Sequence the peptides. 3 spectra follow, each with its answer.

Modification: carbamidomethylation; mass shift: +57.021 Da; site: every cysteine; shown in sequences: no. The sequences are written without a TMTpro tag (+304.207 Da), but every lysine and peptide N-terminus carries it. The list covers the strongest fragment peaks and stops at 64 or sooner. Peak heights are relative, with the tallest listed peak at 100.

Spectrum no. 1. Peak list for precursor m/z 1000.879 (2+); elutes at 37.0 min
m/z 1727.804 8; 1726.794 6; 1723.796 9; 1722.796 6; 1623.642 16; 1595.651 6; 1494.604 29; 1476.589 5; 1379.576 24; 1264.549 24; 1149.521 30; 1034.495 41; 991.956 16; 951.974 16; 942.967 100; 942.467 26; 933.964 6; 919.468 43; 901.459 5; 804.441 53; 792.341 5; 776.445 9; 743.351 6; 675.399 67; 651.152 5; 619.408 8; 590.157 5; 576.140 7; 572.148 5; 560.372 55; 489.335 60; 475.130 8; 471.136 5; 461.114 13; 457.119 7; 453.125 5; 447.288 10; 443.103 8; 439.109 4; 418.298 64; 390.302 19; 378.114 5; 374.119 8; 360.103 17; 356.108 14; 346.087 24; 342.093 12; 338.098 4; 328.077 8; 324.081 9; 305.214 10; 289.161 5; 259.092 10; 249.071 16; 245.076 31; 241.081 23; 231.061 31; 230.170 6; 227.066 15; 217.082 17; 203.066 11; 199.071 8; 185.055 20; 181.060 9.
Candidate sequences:
1. LAADEDDDDDDEEDD, 0.99
Interpreted peaks:
* 217.08 = int. DE-CO
* 227.07 = int. DE-H2O
* 231.06 = y2-H2O
* 241.08 = int. EE-H2O
* 245.08 = int. DE
* 249.07 = y2
* 259.09 = int. EE
* 305.21 = intact tag
* 346.09 = int. DDD
* 356.11 = int. DEE-H2O
* 360.10 = y3-H2O
* 374.12 = int. DEE
* 378.11 = y3
* 390.30 = a1
* 418.30 = b1
* 461.11 = int. DDDD
* 475.13 = int. DEDD
* 489.34 = b2
* 560.37 = b3
* 675.40 = b4
* 776.45 = a5
* 804.44 = b5
* 901.46 = b6-H2O
* 919.47 = b6
* 1034.50 = b7
* 1149.52 = b8
* 1264.55 = b9
* 1379.58 = b10
* 1476.59 = b11-H2O
* 1494.60 = b11
* 1595.65 = a12
* 1623.64 = b12

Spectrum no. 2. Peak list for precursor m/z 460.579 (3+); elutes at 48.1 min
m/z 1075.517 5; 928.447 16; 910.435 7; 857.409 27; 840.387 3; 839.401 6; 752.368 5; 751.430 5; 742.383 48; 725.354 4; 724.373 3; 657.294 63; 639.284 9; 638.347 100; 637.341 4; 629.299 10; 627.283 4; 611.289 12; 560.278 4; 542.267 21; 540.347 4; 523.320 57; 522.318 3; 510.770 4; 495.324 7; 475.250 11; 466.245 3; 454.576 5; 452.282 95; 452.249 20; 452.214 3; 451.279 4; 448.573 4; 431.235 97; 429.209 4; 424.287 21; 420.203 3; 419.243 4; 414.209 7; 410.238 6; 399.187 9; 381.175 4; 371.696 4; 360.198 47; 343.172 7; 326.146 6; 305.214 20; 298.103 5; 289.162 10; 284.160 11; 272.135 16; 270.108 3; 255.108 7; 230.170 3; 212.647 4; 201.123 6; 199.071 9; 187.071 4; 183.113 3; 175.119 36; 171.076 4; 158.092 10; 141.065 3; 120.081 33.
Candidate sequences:
1. FADLS[-18.0106]EAANR, 0.90
Interpreted peaks:
* 120.08 = imm(F)
* 158.09 = y1-NH3
* 171.08 = int. S[-18.0106]E-CO
* 175.12 = y1
* 183.11 = int. LS[-18.0106]
* 187.07 = int. AD
* 199.07 = int. S[-18.0106]E
* 270.11 = int. S[-18.0106]EA
* 272.14 = y2-NH3
* 289.16 = y2
* 305.21 = intact tag
* 343.17 = y3-NH3
* 360.20 = y3
* 371.70 = y7^2+
* 414.21 = y4-NH3
* 420.20 = y8-H2O^2+
* 424.29 = a1
* 429.21 = y8^2+
* 431.24 = y4
* 452.28 = b1
* 454.58 = p-H2O^3+
* 495.32 = a2
* 523.32 = b2
* 542.27 = y5-H2O
* 560.28 = y5
* 611.29 = y6-H2O
* 629.30 = y6
* 638.35 = b3
* 724.37 = y7-H2O
* 725.35 = y7-NH3
* 742.38 = y7
* 751.43 = b4
* 839.40 = y8-H2O
* 840.39 = y8-NH3
* 857.41 = y8
* 910.44 = y9-H2O
* 928.45 = y9

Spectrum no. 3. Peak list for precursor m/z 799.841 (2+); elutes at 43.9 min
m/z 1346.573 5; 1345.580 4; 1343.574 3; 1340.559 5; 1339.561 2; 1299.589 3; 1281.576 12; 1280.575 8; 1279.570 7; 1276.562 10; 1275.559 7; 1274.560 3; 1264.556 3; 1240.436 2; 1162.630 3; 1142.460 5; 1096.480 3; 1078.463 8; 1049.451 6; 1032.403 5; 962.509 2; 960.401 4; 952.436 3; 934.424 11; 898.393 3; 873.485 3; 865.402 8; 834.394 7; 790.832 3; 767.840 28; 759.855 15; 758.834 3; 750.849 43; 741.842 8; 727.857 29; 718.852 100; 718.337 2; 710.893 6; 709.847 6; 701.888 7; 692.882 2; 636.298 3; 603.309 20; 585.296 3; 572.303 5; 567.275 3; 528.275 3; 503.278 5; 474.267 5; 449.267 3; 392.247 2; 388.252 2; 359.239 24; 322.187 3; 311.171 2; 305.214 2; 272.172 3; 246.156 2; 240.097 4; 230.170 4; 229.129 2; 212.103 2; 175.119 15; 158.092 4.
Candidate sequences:
1. M[+15.9949]DS[+79.9663]FDEDLAR, 0.99
Interpreted peaks:
* 158.09 = y1-NH3
* 175.12 = y1
* 229.13 = y2-NH3
* 246.16 = y2
* 305.21 = intact tag
* 359.24 = y3
* 474.27 = y4
* 503.28 = b2-CH4SO
* 567.28 = b2
* 585.30 = y5-H2O
* 603.31 = y5
* 636.30 = b3-H3PO4
* 718.34 = y6
* 750.85 = p-H3PO4^2+
* 767.84 = p-CH4SO^2+
* 790.83 = p-H2O^2+
* 865.40 = y7
* 898.39 = b5-H3PO4
* 934.42 = y8-H3PO4
* 1032.40 = y8
* 1049.45 = y9-H3PO4
* 1142.46 = b7-H3PO4
* 1240.44 = b7

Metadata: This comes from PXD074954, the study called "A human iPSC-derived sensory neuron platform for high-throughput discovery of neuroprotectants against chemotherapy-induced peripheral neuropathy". The sample under study is from Homo sapiens. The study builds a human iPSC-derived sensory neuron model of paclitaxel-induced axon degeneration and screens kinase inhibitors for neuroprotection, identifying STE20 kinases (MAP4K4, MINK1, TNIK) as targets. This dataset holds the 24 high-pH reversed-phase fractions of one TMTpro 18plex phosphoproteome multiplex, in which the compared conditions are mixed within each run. Proteolysis was carried out with trypsin. Data were collected with HCD fragmentation on Orbitrap Ascend.